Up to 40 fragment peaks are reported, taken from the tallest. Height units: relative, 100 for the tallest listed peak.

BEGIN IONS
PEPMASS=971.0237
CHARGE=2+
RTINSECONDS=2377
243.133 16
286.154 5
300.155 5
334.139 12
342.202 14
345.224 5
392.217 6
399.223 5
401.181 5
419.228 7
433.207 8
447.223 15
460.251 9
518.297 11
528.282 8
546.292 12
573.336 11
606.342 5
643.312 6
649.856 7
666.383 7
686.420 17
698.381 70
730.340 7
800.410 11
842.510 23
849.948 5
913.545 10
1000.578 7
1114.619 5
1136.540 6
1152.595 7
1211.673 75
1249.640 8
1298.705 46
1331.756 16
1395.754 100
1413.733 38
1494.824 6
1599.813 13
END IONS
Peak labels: 1298.705 is y12 | 649.856 is y12²⁺ | 1395.754 is y13 | 698.381 is y13²⁺ | 1494.824 is y14 | 334.139 is b3 | 447.223 is b4 | 546.292 is b5 | 1331.756 is y13-CH4SO | 666.383 is y13-CH4SO²⁺ | 528.282 is b5-H2O | 419.228 is a4 | 518.297 is a5 | 300.155 is GEI internal | 399.223 is GEIV internal
Interpretation: FGEIVPPEDVAVIM[+15.9949]IAPK
ID confidence: uncertain
Not ruled out: none
Another precursor seems to contribute: LEVWDSPNSAGVIIDAVR/2 at m/z 971.01, with 243.133 is b2 | 342.202 is b3 | 345.224 is y3 | 460.251 is y4 | 573.336 is y5 | 643.312 is b5 | 686.420 is y6 | 730.340 is b6 | 842.510 is y8 | 913.545 is y9 | 1000.578 is y10 | 1114.619 is y11 | 1211.673 is y12 | 1413.733 is y14 | 1599.813 is y15

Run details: The sample was taken from Ferrimicrobium acidiphilum DSM 19497. The sample: strain: DSM 19497; material: cells. Digestion of the proteins employed trypsin. Which instrument and fragmentation? Orbitrap Fusion and HCD.